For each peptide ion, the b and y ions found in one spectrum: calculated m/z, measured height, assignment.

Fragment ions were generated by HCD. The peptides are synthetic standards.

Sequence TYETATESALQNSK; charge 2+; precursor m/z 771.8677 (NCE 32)
mz[147.113]=5 y1+ / mz[234.145]=10 y2+ / mz[265.118]=100 b2+ / mz[348.188]=36 y3+ / mz[394.161]=33 b3+ /
mz[476.246]=36 y4+ / mz[495.209]=10 b4+ / mz[589.330]=38 y5+ / mz[660.367]=26 y6+ / mz[747.400]=67 y7+ /
mz[876.442]=41 y8+ / mz[977.490]=85 y9+ / mz[1048.527]=51 y10+ / mz[1149.575]=67 y11+ / mz[1278.617]=46 y12+

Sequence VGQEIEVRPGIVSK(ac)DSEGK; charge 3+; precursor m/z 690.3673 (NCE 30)
mz[147.113]=7 y1+ / mz[157.097]=14 b2+ / mz[204.134]=24 y2+ / mz[285.156]=24 b3+ / mz[333.177]=4 y3+ /
mz[353.174]=1 y6++ / mz[396.690]=3 y7++ / mz[414.198]=18 b4+ / mz[420.209]=21 y4+ / mz[446.225]=1 y8++ /
mz[527.282]=2 b5+ / mz[535.236]=8 y5+ / mz[579.804]=2 y11++ / mz[656.325]=1 b6+ / mz[657.854]=18 y12++ /
mz[705.341]=5 y6+ / mz[707.388]=46 y13++ / mz[755.393]=2 b7+ / mz[771.910]=93 y14++ / mz[792.373]=22 y7+ /
mz[828.452]=100 y15++ / mz[891.442]=11 y8+ / mz[892.973]=86 y16++ / mz[911.495]=2 b8+ / mz[957.002]=12 y17++ /
mz[985.513]=82 y18++ / mz[1061.547]=2 y10+ / mz[1158.600]=12 y11+ / mz[1178.653]=2 b11+

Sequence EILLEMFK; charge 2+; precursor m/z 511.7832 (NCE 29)
mz[147.113]=21 y1+ / mz[243.134]=38 b2+ / mz[294.181]=37 y2+ / mz[356.218]=19 b3+ / mz[390.720]=10 y6++ /
mz[425.222]=45 y3+ / mz[554.264]=85 y4+ / mz[667.348]=98 y5+ / mz[780.432]=100 y6+

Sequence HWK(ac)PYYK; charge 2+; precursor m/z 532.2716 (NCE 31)
mz[147.113]=46 y1+ / mz[296.156]=50 b4++ / mz[310.176]=48 y2+ / mz[324.146]=51 b2+ / mz[377.687]=1 b5++ /
mz[463.742]=7 y6++ / mz[473.239]=9 y3+ / mz[494.251]=89 b3+ / mz[570.292]=100 y4+ / mz[591.304]=7 b4+ /
mz[740.398]=55 y5+ / mz[754.367]=58 b5+ / mz[917.430]=18 b6+ / mz[926.477]=52 y6+

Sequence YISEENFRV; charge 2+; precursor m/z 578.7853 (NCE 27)
mz[277.155]=16 b2+ / mz[364.187]=3 b3+ / mz[421.256]=1 y3+ / mz[440.712]=2 y7++ / mz[535.299]=4 y4+ /
mz[664.341]=7 y5+ / mz[793.384]=7 y6+ / mz[880.416]=100 y7+ / mz[993.500]=5 y8+

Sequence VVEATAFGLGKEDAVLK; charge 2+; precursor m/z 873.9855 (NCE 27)
mz[147.113]=45 y1+ / mz[199.144]=56 b2+ / mz[260.197]=73 y2+ / mz[328.187]=39 b3+ / mz[359.265]=9 y3+ /
mz[399.224]=30 b4+ / mz[430.302]=40 y4+ / mz[500.271]=27 b5+ / mz[545.329]=15 y5+ / mz[571.309]=34 b6+ /
mz[588.835]=8 y11++ / mz[624.353]=10 y12++ / mz[659.338]=10 b13++ / mz[674.372]=16 y6+ / mz[674.877]=28 y13++ /
mz[694.856]=19 b14++ / mz[710.396]=42 y14++ / mz[718.377]=19 b7+ / mz[744.391]=10 b15++ / mz[774.917]=90 y15++ /
mz[802.467]=12 y7+ / mz[824.451]=22 y16++ / mz[859.488]=81 y8+ / mz[888.483]=10 b9+ / mz[945.504]=6 b10+ /
mz[972.572]=27 y9+ / mz[1029.594]=100 y10+ / mz[1176.662]=98 y11+ / mz[1202.642]=10 b12+ / mz[1247.699]=57 y12+ /
mz[1317.668]=21 b13+ / mz[1348.747]=37 y13+ / mz[1388.706]=18 b14+ / mz[1419.784]=18 y14+ / mz[1487.774]=29 b15+ /
mz[1548.827]=20 y15+ / mz[1600.858]=14 b16+

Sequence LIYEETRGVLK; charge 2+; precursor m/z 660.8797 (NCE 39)
mz[147.113]=20 y1+ / mz[227.175]=25 b2+ / mz[260.197]=11 y2+ / mz[359.265]=1 y3+ / mz[390.239]=2 b3+ /
mz[416.287]=8 y4+ / mz[466.264]=2 y8++ / mz[547.796]=9 y9++ / mz[572.388]=4 y5+ / mz[604.338]=2 y10++ /
mz[673.436]=27 y6+ / mz[802.478]=28 y7+ / mz[905.473]=3 b7+ / mz[931.521]=41 y8+ / mz[962.494]=6 b8+ /
mz[1061.563]=7 b9+ / mz[1094.584]=100 y9+ / mz[1174.647]=1 b10+ / mz[1207.668]=9 y10+